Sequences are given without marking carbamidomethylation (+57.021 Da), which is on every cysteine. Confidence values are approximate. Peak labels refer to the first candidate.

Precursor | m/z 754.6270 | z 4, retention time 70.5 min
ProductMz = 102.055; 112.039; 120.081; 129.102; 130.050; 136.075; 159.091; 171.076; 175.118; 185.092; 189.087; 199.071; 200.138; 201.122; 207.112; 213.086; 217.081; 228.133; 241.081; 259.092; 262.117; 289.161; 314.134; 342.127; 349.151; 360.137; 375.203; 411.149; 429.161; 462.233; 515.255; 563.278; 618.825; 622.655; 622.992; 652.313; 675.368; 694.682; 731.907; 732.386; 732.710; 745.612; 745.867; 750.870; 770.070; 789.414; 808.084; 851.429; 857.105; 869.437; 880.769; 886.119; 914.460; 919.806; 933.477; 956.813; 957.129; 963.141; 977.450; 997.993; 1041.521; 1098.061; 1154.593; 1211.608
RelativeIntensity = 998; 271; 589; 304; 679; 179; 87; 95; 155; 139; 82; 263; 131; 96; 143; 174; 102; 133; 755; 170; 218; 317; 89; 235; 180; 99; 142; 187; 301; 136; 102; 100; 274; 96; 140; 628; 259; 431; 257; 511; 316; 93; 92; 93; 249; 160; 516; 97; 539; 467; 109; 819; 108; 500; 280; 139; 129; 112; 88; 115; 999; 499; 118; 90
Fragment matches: 175.118 (y1 +R); 289.161 (y2 +N); 515.255 (y4 +PE); 652.313 (y5 +H); 618.825 (y10^2); 675.368 (y11^2 +L); 731.907 (y12^2 +I); 789.414 (y13^2 +D); 869.437 (y14^2 +C); 933.477 (y15^2 +K); 622.655 (y15^3); 997.993 (y16^2 +E); 1041.521 (y17^2 +S); 694.682 (y17^3); 1098.061 (y18^2 +I); 732.386 (y18^3); 1154.593 (y19^2 +L); 770.070 (y19^3); 1211.608 (y20^2 +N); 808.084 (y20^3); 857.105 (y21^3 +F); 886.119 (y22^3 +S); 919.806 (y23^3 +T); 130.050 (b1 +[Acetyl]-S); 259.092 (b2 +E); 360.137 (b3 +T); 241.081 (b2-H2O); 342.127 (b3-H2O); 429.161 (b4-H2O); 102.055 (a1); 171.076 (TS-H2O internal); 189.087 (TS internal); 199.071 (SE-H2O internal); 200.138 (NL-CO internal); 201.122 (IS internal); 217.081 (SE internal); 228.133 (NL internal); 262.117 (FN internal); 349.151 (SFN internal); 375.203 (FNL internal); 462.233 (SFNL internal); 120.081 (F immonium); 622.992 (y15^3 M+1)
Peptide candidates: {"[Acetyl]-SETSFNLISEKCDILSILRDHPENR": 0.99}
Modified residues: acetylation on the N-terminus
Elemental formula: C128H207N37O45S
Monoisotopic mass: 3014.4767 Da
Precursor mass error: +0.7 ppm
Intensity explained: 82%
Backbone bonds with an ion: 19 of 24
Taxon: Homo sapiens

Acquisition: The sample is from Homo sapiens. Recorded for this sample: material: ejaculated spermatozoa. The peptides come from proteins digested with trypsin. Fragmentation | HCD.